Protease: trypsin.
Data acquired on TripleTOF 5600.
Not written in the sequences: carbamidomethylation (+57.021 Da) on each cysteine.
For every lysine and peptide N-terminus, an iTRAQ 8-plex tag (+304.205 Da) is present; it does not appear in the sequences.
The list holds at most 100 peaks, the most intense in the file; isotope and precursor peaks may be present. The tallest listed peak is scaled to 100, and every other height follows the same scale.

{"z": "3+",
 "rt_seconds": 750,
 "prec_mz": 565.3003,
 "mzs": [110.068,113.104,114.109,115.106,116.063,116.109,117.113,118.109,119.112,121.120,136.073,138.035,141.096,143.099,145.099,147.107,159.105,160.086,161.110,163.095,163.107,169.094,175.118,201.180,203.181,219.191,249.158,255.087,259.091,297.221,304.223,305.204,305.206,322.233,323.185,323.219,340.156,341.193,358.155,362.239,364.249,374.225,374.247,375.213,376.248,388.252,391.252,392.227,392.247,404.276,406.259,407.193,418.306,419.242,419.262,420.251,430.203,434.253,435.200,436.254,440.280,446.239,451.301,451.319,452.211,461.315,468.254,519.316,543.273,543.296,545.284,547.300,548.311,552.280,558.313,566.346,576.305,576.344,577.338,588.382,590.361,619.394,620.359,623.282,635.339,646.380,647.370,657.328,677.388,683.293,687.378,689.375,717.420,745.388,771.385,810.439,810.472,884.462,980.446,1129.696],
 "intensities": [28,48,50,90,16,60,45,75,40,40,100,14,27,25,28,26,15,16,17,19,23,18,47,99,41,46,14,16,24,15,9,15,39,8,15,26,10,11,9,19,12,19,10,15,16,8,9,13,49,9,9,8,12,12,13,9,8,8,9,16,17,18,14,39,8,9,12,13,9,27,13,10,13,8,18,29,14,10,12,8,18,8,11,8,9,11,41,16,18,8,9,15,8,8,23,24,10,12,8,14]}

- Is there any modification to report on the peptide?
  No, there is none to report.

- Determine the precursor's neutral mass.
  Mass (neutral) 1692.879 Da, computed as (m/z − 1.00728) × 3.

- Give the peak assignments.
  y1+ (175.118), y4+ (446.239), y5+ (543.296), y6+ (657.328), y7+ (771.385), y8+ (884.462), b1+ (392.247), b3+ (576.344), b4+ (647.370), b5+ (810.439), b3-H2O+ (558.313), a1+ (364.249), imm(Y) (136.073), reporter ion (113.104), reporter ion (114.109), reporter ion (115.106), reporter ion (116.109), reporter ion (117.113), reporter ion (118.109), reporter ion (119.112), reporter ion (121.120)

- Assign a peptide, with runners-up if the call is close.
  SPSAYLNNPAAER - confident, 99%

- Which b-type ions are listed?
  b1, b3, b4 and b5.